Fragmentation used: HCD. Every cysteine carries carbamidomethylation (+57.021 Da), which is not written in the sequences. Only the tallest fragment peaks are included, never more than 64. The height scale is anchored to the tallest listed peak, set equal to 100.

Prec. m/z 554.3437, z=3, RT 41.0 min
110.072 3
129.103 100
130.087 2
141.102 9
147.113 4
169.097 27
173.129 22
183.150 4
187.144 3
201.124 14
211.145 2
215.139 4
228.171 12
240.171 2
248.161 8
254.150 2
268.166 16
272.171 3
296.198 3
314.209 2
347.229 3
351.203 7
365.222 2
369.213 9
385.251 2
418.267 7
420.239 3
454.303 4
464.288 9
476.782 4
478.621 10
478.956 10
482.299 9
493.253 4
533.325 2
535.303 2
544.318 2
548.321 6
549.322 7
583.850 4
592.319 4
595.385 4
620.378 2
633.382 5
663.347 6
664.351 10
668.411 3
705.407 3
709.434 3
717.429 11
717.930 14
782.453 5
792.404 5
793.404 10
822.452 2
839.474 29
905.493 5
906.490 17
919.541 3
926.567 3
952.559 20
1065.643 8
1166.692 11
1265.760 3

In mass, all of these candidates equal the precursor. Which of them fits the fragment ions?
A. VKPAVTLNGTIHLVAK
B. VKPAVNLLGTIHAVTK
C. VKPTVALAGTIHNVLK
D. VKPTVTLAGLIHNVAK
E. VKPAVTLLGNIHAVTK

It is E, VKPAVTLLGNIHAVTK.

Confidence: almost certain, 99%
Peak labels: y1 147.113, y2 248.161, y3 347.229, y4 418.267, y6 668.411, y7 782.453, y8 839.474, y8++ 420.239, y9 952.559, y9++ 476.782, y10 1065.643, y10++ 533.325, y11 1166.692, y11++ 583.850, y12 1265.760, y12++ 633.382, y14++ 717.429, y14+++ 478.621, b2 228.171, y1-H2O 129.103, y1-NH3 130.087, y4-NH3++ 201.124, y8-NH3 822.452, b2-NH3 211.145, int. PAV 268.166, int. VTL-H2O 296.198, int. VTL 314.209, int. PAVT 369.213, int. PAVTL 482.299, int. PAVTLL 595.385, Imm-H 110.072, y14+++ isotope 478.956, y14++ isotope 717.930